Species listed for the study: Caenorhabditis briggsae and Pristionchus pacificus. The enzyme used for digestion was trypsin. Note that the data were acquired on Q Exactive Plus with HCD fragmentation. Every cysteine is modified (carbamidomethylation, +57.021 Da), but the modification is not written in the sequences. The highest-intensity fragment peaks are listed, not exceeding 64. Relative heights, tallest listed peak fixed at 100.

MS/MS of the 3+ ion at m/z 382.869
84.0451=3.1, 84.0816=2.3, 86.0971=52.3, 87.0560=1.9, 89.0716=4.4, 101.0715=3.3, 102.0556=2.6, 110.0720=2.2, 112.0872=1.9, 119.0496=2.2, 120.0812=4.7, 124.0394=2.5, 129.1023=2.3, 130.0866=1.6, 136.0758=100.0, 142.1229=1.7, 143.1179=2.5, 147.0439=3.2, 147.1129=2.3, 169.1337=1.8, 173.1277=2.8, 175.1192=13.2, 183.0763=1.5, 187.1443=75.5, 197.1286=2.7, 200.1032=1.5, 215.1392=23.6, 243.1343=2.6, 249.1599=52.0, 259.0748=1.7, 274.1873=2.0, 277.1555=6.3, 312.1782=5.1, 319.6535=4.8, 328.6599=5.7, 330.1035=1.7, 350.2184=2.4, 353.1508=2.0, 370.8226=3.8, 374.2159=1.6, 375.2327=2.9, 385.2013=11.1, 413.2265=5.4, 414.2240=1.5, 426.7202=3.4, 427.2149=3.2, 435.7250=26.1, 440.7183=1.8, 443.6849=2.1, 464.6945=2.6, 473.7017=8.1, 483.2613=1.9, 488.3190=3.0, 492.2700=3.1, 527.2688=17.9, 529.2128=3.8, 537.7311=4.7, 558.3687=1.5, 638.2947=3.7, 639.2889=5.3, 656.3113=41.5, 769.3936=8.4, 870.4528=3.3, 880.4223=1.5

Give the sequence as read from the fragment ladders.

For precursor m/z 382.869 and charge 3+: neutral mass 1145.585 Da.

In the y series, reading runs from the C-terminus and begins at water plus a proton (19.018):
y1 175.1192: +156.1014 = R
y2 312.1782: +137.0590 = H
y3 413.2265: +101.0483 = T
y4 527.2688: +114.0423 = N
y5 656.3113: +129.0425 = E
y6 769.3936: +113.0823 = L/I
What remains between the final y ion and the whole peptide (MH+)? 377.20 = a gap that this step does not resolve

Together the steps give [377.20]LENTHR, with each open stretch written as its mass. L is written for L/I.

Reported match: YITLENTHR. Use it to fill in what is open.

377.20 Da is YIT, whose residues add up to 377.195.
The whole peptide comes to 1145.583 Da, against 1145.585 measured.

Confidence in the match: confident
Peak identities: y1 = 175.12, y2 = 312.18, y3 = 413.23, y4 = 527.27, y5 = 656.31, y5 2+ = 328.66, y6 = 769.39, y6 2+ = 385.20, y7 2+ = 435.73, y8 2+ = 492.27, b2 = 277.16, y5-H2O = 638.29, y5-NH3 = 639.29, y5-H2O 2+ = 319.65, y7-H2O 2+ = 426.72, y7-NH3 2+ = 427.21, y8-H2O 2+ = 483.26, a2 = 249.16, internal IT-CO = 187.14, internal IT-H2O = 197.13, internal IT = 215.14, internal LE = 243.13, imm(E-H2O) = 84.05, imm(L/I) = 86.10, imm(N) = 87.06, imm(E) = 102.06, imm(H) = 110.07, imm(R-NH3) = 112.09, imm(Y) = 136.08